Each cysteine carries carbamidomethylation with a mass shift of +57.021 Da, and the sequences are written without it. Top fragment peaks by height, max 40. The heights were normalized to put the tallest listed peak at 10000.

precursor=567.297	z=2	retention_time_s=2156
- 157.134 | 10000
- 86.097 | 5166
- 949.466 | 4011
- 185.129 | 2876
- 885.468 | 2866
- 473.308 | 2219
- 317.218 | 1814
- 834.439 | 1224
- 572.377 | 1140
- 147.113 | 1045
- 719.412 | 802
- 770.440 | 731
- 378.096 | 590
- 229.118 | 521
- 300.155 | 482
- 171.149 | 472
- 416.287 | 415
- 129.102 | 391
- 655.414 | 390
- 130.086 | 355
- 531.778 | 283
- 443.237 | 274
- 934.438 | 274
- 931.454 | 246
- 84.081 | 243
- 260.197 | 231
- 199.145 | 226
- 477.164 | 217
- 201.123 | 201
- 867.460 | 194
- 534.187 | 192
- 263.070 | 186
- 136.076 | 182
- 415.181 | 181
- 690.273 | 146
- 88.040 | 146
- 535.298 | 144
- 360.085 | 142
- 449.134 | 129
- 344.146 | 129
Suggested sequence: ALDDM(ox)VGVGLK
P(correct): 99%
Mods: oxidation on M5; Elemental formula: C48H84N12O17S; Theoretical neutral mass: 1132.5798 Da; Intensity explained: 95%; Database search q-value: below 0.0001; Source protein: NAD-reducing hydrogenase HoxS subunit beta (hoxH, P22320); Residues: 76-86; Organism: Cupriavidus necator
Labelled peaks: imm. K-NH3 at 84.08, imm. L/I at 86.10, imm. D at 88.04, y1-H2O at 129.10, y1-NH3 at 130.09, y1 at 147.11, a2 at 157.13, b2 at 185.13, int. LD-CO at 201.12, int. LD at 229.12, y2 at 260.20, int. DM(ox) at 263.07, b3 at 300.16, y3 at 317.22, int. LDD at 344.15, int. DDM(ox) at 378.10, b4 at 415.18, y4 at 416.29, y5 at 473.31, int. DDM(ox)V at 477.16, y10++ at 531.78, prec-CH4SO++ at 535.30, y6 at 572.38, y7-CH4SO at 655.41, y7 at 719.41, y8-CH4SO at 770.44, y8 at 834.44, y9-CH4SO at 885.47, y9-H2O at 931.45, y9 at 949.47

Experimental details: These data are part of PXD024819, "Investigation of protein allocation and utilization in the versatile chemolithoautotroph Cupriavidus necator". Source organism: Cupriavidus necator H16. The study asks how the chemolithoautotroph Cupriavidus necator H16 allocates its proteome across growth conditions. Cells were grown in chemostats limited by fructose, formate, succinate or ammonium, with the dilution (growth) rate raised stepwise from 0.05 to 0.25 per hour. Steady-state proteomes were quantified label-free and used to constrain a resource balance analysis model. The sample: strain: H16 (DSM 428); genome: GCA_000009285.2; material: whole cells; setting: chemostat steady state; medium: minimal medium, ammonium limitation (fructose carbon source); dilution rate: 0.25 per hour. Cleaved with trypsin. How were the spectra acquired? On Q Exactive HF, using HCD.